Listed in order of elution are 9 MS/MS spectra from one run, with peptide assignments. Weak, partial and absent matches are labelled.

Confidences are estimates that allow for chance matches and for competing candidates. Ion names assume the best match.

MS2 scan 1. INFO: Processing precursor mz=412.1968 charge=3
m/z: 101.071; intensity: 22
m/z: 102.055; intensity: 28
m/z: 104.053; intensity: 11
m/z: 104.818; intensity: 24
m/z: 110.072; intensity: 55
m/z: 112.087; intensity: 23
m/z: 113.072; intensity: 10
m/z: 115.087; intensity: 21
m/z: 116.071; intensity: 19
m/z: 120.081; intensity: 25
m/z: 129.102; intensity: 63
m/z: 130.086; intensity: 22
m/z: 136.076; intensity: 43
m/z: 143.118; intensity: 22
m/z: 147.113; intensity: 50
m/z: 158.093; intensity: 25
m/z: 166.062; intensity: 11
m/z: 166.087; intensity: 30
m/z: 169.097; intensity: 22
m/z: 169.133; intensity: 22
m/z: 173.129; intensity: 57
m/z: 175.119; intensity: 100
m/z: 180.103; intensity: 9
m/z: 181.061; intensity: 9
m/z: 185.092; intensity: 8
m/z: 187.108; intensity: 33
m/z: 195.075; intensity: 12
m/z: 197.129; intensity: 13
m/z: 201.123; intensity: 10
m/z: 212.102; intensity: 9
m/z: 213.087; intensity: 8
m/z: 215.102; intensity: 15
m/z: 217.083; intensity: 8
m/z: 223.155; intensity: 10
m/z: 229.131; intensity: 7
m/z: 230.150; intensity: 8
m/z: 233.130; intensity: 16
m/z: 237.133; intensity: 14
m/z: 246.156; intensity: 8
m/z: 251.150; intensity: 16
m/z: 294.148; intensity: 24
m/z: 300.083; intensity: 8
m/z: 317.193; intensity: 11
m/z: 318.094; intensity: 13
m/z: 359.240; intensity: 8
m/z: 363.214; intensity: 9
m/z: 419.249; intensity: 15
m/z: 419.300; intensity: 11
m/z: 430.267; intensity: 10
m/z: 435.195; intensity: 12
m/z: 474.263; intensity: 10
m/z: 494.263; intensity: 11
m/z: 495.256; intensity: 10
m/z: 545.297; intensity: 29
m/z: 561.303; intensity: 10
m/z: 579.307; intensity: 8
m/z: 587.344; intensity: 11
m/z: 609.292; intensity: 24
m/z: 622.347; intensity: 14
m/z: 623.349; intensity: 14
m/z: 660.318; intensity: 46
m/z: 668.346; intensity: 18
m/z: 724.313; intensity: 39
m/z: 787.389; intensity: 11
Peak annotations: -
Ranking: no reliable match

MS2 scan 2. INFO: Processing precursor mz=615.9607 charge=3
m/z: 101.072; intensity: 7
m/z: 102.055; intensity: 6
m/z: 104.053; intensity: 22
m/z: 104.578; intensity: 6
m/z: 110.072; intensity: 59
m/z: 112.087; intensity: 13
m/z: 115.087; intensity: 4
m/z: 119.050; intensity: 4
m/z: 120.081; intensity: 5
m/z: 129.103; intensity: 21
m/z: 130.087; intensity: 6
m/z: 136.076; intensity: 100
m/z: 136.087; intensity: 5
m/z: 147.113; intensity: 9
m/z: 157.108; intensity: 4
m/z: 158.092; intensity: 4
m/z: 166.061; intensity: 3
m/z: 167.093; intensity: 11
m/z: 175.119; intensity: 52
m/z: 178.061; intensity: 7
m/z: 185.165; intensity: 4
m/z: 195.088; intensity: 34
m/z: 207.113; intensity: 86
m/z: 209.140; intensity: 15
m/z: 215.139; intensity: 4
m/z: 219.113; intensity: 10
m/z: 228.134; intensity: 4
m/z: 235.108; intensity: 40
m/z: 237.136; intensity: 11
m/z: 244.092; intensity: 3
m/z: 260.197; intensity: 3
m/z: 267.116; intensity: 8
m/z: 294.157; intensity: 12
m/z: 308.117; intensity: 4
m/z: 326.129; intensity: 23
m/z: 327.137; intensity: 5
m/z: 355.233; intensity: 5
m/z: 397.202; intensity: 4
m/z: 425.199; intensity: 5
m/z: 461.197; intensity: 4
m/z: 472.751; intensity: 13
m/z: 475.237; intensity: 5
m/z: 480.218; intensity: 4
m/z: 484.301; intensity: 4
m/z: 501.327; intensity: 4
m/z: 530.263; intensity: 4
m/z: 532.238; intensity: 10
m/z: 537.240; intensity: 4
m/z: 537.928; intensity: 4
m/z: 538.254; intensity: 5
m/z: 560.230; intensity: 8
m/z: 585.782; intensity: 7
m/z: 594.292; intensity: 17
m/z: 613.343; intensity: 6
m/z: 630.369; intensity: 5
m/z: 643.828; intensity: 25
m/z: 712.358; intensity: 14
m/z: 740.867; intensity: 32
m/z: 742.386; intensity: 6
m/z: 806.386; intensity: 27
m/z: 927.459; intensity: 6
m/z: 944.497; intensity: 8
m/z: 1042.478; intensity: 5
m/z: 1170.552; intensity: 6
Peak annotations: {"imm(Q)": 101.072, "imm(E)": 102.055, "imm(M)": 104.053, "imm(H)": 110.072, "imm(R-NH3)": 112.087, "imm(Y)": 136.076, "y1-H2O": 157.108, "y1-NH3": 158.092, "int. GH-CO": 167.093, "y1": 175.119, "int. GH": 195.088, "a2": 207.113, "int. HV-CO": 209.140, "int. VQ": 228.134, "b2": 235.108, "int. HV": 237.136, "int. QD": 244.092, "int. GHV": 294.157, "int. MGH": 326.129, "int. MGHV": 425.199, "y8^2": 472.751, "int. HVQD": 480.218, "y4-NH3": 484.301, "y4": 501.327, "y9^2": 530.263, "a5": 532.238, "y14^3": 537.928, "b5": 560.230, "y10-NH3^2": 585.782, "y10^2": 594.292, "y5-NH3": 613.343, "y5": 630.369, "y11^2": 643.828, "y12^2": 712.358, "y13^2": 740.867, "y6-NH3": 742.386, "y14^2": 806.386, "y8-NH3": 927.459, "y8": 944.497, "y10-NH3": 1170.552}
Ranking:
#1 AYMGHVQDNAEEAVRR	99%

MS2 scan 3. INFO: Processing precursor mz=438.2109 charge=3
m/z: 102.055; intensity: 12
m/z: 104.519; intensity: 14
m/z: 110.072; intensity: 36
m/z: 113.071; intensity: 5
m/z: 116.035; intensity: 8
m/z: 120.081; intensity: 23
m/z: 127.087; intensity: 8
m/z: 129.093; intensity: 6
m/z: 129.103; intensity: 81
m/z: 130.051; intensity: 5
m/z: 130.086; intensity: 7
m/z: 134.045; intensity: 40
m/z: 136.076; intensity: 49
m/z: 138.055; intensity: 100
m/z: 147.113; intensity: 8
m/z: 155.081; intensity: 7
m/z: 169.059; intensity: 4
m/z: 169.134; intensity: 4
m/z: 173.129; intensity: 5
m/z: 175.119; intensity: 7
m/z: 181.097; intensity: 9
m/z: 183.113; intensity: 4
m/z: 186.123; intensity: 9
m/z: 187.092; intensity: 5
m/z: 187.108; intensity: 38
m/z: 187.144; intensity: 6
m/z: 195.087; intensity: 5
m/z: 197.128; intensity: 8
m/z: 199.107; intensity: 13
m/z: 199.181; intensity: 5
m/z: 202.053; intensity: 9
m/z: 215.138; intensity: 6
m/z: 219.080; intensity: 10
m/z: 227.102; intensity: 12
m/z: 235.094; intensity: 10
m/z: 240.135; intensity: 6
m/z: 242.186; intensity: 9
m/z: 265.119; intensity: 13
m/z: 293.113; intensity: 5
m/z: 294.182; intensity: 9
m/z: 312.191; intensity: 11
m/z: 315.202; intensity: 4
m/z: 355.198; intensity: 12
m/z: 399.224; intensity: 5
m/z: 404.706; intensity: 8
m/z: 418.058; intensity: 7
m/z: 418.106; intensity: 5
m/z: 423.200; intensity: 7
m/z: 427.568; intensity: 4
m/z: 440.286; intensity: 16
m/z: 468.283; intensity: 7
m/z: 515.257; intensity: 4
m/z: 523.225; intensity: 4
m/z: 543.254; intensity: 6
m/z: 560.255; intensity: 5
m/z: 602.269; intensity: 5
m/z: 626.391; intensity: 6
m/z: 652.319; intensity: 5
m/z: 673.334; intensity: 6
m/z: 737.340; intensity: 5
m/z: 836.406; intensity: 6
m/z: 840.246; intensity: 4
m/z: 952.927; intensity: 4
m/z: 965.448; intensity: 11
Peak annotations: -
Ranking: not identified

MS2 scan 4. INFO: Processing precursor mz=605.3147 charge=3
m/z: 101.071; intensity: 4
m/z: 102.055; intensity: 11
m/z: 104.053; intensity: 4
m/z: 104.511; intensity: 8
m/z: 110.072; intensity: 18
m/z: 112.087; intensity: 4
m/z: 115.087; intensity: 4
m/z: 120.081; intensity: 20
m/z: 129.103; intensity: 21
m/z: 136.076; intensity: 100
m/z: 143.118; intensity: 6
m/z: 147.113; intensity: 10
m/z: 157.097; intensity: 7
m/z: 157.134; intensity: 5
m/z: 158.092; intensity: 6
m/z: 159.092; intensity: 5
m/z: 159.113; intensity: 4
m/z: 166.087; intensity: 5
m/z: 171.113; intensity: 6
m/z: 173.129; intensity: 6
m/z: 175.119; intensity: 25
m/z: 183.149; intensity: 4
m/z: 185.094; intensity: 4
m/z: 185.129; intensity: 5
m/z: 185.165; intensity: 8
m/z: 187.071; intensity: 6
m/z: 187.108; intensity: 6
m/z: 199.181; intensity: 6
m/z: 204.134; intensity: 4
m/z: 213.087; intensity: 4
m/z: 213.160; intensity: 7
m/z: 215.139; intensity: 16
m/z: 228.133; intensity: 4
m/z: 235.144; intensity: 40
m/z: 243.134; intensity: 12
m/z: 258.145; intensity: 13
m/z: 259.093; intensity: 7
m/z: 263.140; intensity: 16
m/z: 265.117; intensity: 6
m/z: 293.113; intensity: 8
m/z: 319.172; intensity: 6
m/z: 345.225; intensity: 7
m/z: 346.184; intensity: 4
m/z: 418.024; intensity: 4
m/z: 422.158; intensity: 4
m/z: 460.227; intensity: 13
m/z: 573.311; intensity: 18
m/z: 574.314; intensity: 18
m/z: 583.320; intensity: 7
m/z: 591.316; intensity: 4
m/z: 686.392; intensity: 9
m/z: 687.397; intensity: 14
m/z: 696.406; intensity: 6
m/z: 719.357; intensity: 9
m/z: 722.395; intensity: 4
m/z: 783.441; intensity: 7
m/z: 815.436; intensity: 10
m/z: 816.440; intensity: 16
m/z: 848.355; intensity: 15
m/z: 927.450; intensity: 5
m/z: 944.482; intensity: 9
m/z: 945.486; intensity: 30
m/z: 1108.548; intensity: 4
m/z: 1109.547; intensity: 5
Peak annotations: -
Ranking: unassigned
Several fragments fit a peptide of similar m/z: VYEEIINNGR, 2+, precursor 603.81. Ions: y1 175.119, b2 263.140, y3 346.184, y4 460.227, y5 573.311, y6 686.392, y7 815.436, y8 944.482

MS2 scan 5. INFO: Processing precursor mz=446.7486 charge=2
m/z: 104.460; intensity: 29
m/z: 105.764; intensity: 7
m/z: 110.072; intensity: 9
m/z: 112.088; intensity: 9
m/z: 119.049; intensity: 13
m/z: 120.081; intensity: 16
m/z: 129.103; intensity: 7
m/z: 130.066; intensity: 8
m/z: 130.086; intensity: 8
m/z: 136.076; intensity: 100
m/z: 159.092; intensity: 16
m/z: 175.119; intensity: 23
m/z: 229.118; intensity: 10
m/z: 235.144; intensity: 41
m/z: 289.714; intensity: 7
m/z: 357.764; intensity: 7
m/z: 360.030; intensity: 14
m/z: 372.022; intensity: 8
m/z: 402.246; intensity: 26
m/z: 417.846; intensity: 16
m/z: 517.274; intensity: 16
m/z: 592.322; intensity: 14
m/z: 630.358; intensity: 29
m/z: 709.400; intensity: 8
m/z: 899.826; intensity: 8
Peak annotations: {"imm(R-NH3)": 112.088, "imm(Y)": 136.076, "y1": 175.119, "int. ID": 229.118, "a2": 235.144, "y3": 402.246, "y4": 517.274, "y5": 630.358}
Ranking:
#1 YVIDLNR	85%

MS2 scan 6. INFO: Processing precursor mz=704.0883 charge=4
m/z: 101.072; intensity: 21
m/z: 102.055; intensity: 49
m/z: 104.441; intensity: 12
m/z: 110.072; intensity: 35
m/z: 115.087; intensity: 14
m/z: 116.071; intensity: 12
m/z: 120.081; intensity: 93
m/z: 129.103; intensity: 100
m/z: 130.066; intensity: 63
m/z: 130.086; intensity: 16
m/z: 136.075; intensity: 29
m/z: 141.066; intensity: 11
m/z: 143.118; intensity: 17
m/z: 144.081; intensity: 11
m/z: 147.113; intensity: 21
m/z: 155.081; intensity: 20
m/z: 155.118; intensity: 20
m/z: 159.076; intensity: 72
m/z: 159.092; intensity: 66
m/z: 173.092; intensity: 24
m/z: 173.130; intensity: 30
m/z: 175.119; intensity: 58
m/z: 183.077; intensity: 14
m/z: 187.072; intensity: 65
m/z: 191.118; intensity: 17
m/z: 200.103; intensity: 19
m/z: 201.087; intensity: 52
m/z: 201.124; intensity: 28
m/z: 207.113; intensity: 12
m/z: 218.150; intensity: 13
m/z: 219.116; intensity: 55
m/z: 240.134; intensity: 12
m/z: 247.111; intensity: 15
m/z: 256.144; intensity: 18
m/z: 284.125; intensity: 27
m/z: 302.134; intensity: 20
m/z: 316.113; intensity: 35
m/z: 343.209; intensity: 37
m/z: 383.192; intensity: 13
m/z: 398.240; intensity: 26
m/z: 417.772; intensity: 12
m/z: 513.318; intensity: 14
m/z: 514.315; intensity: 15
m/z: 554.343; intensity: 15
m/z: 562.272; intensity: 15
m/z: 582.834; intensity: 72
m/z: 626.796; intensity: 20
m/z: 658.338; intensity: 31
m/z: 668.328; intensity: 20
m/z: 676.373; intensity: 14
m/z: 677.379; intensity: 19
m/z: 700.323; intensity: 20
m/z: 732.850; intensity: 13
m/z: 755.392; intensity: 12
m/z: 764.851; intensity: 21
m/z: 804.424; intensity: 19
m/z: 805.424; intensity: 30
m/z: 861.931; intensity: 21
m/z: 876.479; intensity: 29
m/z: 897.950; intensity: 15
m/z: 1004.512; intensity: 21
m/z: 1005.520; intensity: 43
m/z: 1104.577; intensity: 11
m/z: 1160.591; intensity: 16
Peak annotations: {"imm(E)": 102.055, "imm(H)": 110.072, "imm(F)": 120.081, "y1-H2O": 129.103, "y1-NH3": 130.086, "y1": 147.113, "imm(W)": 159.092, "y4": 398.240, "y5": 554.343, "y11^2": 562.272, "y12^2": 626.796, "b6": 658.338, "y13-CH4SO^2": 668.328, "y13^2": 700.323, "y14-CH4SO^2": 732.850, "b7": 755.392, "y14^2": 764.851}
Ranking:
#1 IKSEEAPWSSGLEFEGGNM(ox)GHRPGPK	90%

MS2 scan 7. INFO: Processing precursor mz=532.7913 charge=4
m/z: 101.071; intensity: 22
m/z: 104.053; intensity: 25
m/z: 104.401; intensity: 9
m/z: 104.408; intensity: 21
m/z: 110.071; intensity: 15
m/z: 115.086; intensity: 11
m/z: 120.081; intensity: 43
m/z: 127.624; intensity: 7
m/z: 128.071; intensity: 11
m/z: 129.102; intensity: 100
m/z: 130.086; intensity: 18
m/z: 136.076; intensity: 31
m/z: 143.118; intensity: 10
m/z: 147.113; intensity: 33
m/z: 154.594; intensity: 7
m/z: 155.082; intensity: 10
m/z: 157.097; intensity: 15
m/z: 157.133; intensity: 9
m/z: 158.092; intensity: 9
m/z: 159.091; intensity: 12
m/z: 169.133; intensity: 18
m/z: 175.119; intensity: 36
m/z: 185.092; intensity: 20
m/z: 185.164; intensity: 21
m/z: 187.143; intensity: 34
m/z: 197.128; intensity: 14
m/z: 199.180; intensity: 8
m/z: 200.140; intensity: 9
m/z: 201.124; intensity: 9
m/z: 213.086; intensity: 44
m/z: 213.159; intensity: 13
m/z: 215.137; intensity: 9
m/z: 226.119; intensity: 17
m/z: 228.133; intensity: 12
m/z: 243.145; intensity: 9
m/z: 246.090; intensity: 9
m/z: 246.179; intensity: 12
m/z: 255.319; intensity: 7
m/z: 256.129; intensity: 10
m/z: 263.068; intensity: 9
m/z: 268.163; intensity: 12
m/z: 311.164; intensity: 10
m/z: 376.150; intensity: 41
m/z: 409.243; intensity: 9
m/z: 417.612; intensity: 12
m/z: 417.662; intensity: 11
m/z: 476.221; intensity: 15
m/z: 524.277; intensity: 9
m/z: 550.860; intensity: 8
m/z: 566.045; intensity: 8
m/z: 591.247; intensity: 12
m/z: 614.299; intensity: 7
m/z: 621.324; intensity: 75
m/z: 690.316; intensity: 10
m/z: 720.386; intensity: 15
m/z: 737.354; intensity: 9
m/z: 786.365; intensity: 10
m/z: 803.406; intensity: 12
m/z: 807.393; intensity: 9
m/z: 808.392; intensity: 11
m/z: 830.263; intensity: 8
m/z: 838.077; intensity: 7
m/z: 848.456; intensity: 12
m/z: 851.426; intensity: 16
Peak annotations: {"imm(M)": 104.053, "y1-H2O": 129.102, "y1-NH3": 130.086, "imm(Y)": 136.076, "y1": 147.113, "b2": 246.090, "y2": 246.179, "int. PVA": 268.163, "y5^2": 311.164, "y3": 409.243, "y4": 524.277, "y5": 621.324, "y6": 720.386}
Ranking:
#1 MNKPSEVKPVALNVPDYVK	90%
Probably co-isolated: M(ox)DLVDWDR, 2+, precursor 533.24. Ions: y1 175.119, b2 263.068, b3 376.150, y3 476.221, y4 591.247, y5 690.316, y6 803.406

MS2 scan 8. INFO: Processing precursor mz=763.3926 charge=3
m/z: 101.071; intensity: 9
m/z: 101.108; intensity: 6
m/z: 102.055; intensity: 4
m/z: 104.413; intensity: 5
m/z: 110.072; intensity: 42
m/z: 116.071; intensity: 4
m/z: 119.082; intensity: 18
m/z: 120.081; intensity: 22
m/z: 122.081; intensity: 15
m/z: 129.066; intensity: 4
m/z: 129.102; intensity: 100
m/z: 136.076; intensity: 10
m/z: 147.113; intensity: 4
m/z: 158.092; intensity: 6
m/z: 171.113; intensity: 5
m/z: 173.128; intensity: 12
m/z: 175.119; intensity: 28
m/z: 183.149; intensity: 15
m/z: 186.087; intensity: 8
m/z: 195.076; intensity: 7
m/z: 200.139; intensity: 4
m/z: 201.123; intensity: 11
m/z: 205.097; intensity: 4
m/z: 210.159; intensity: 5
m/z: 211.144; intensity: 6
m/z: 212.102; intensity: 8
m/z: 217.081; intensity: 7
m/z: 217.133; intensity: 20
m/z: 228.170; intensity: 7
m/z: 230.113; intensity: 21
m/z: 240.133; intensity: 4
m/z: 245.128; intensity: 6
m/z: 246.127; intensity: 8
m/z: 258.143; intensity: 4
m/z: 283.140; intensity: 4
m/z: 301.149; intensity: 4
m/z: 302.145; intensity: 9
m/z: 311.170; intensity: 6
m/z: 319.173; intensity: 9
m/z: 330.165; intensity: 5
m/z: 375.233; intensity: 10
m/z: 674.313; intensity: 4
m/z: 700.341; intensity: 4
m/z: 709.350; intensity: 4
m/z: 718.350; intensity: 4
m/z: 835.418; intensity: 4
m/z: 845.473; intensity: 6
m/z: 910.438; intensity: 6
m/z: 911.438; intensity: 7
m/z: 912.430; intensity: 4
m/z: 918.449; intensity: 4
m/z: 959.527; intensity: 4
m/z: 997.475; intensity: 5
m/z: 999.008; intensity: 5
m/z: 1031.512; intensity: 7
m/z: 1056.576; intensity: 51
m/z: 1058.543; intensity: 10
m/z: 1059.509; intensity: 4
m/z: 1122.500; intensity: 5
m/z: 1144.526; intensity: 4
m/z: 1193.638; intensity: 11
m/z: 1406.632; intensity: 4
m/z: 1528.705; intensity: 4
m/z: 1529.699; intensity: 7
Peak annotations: {"a1": 101.108, "imm(E)": 102.055, "imm(H)": 110.072, "imm(Y)": 136.076, "y1-NH3": 158.092, "y1": 175.119, "b2-H2O": 210.159, "b2-NH3": 211.144, "b2": 228.170, "int. PNA": 283.140, "int. SEL": 330.165, "y3": 375.233, "b7": 835.418, "y8": 845.473, "b8-CH4SO": 918.449, "y9": 959.527, "y10": 1056.576, "y11": 1193.638}
Ranking:
#1 KVSELYDM(ox)IHPNANATLTVR	90%

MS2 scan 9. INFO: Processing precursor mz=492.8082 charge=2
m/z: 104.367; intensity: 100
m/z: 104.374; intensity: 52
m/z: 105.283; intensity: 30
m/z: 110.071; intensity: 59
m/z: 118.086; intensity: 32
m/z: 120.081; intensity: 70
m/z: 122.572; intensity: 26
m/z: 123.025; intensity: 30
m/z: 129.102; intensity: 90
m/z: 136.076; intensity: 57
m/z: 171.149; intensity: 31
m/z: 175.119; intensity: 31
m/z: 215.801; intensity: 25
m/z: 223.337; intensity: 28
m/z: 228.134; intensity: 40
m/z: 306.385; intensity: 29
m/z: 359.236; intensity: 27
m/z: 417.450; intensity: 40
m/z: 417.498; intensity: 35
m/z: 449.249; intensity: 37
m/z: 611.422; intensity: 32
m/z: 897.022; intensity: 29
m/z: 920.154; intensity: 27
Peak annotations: -
Ranking: none found

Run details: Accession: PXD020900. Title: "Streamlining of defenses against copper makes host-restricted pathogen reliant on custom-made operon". The biological source of the sample is Bordetella bronchiseptica. Recorded for this sample: material: cells; medium: Stainer-Scholte medium. Proteins were digested with trypsin. The measurements were made on Q Exactive.